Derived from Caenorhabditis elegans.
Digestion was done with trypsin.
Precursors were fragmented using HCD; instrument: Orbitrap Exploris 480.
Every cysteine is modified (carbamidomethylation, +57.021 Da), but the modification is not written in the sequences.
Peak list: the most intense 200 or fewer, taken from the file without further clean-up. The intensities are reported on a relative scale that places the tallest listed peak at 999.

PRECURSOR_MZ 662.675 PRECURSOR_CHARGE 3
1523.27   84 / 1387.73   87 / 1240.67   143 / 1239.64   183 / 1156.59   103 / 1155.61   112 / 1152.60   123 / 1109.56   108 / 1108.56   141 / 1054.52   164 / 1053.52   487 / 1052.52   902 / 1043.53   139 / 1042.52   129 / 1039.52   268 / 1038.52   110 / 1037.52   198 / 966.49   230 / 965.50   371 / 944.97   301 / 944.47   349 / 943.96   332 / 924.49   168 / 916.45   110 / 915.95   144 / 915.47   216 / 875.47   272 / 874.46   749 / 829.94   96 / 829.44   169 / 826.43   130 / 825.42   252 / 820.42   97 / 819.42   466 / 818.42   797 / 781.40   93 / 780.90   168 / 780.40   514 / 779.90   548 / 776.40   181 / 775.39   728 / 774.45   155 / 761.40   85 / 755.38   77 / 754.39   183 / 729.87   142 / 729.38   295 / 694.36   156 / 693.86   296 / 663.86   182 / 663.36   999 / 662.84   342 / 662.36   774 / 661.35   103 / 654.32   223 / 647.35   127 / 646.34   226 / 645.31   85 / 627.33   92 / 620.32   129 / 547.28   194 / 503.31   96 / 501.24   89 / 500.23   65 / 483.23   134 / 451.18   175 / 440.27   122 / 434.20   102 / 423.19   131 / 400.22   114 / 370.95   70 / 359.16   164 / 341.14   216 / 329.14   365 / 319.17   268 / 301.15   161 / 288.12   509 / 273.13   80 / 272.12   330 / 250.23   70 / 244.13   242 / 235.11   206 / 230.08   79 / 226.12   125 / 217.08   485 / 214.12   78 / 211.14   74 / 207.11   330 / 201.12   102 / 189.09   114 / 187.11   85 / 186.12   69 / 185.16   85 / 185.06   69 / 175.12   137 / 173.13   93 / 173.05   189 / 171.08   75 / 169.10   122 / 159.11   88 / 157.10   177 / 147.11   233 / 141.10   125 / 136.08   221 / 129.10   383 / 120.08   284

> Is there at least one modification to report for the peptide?
No, none to report.

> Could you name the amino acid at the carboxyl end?
Lysine (K)

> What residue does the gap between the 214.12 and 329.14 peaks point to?
The spacing comes out at 115.02. That corresponds to aspartate (D), residue mass 115.03.

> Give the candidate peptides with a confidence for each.
VGGDVTAFSLDVANAEHRK (99%)

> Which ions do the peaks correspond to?
F immonium at 120.08 | a2 at 129.10 | y1 at 147.11 | b2 at 157.10 | a3 at 186.12 | b3 at 214.12 | GGD internal at 230.08 | GDV internal at 272.12 | GDV internal 13C at 273.13 | a4 at 301.15 | b4 at 329.14 | y3 at 440.27 | y11^2+ at 620.32 | y12^2+ at 693.86 | y12^2+ 13C at 694.36 | y13^2+ at 729.38 | y6 at 754.39 | y14^2+ at 779.90 | y14^2+ 13C at 780.40 | y14^2+ 13C2 at 780.90 | y14^2+ 13C3 at 781.40 | y7 at 825.42 | y7 13C at 826.43 | y15^2+ at 829.44 | y15^2+ 13C at 829.94 | y17^2+ at 915.47 | y8 at 924.49 | y18^2+ at 943.96 | y18^2+ 13C at 944.47 | y18^2+ 13C2 at 944.97 | y9 at 1039.52 | y10 at 1152.60 | y11 at 1239.64

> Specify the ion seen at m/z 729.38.
m/z 729.38 corresponds to y13^2+, i.e. the last 13 residues (AFSLDVANAEHRK), charge 2+.